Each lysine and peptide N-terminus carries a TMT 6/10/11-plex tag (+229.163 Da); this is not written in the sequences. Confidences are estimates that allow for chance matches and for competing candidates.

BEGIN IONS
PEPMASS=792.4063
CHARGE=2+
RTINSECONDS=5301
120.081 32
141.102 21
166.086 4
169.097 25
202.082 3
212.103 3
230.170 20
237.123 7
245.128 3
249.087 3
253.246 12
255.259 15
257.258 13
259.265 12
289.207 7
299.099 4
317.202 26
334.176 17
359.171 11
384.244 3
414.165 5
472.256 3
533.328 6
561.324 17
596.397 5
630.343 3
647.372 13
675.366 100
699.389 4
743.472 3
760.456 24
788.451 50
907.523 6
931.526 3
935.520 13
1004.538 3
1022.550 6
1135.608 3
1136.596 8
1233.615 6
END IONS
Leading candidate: SPFNIFSNNPAF, probability 99%
Elemental formula: C72[13C]4H107N16[15N]O20 | Calculated monoisotopic mass: 1582.7983 Da | Precursor mass error: -0.1 ppm | Taxon: Pisum sativum | Specificity: one end was not made by the enzyme | Residues the ladder does not order: P2-F3
Labelled peaks:
- F immonium, 120.081
- internal PA-CO, 141.102
- y1, 166.086
- internal PA, 169.097
- internal SN, 202.082
- internal NP, 212.103
- cleaved tag, 230.170
- y2, 237.123
- internal PF, 245.128
- a1, 289.207
- b1, 317.202
- y3, 334.176
- internal PFN, 359.171
- internal PFNI, 472.256
- a3, 533.328
- b3, 561.324
- a4, 647.372
- b4, 675.366
- a5, 760.456
- b5, 788.451
- a6, 907.523
- b6, 935.520
- b7-H2O, 1004.538
- b7, 1022.550
- b8, 1136.596
- b9-NH3, 1233.615

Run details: The sample derives from Lathyrus oleraceus subsp. oleraceus. Sample conditions: material: seed protein isolate. Digestion protease: trypsin. Acquisition instrument: Q Exactive.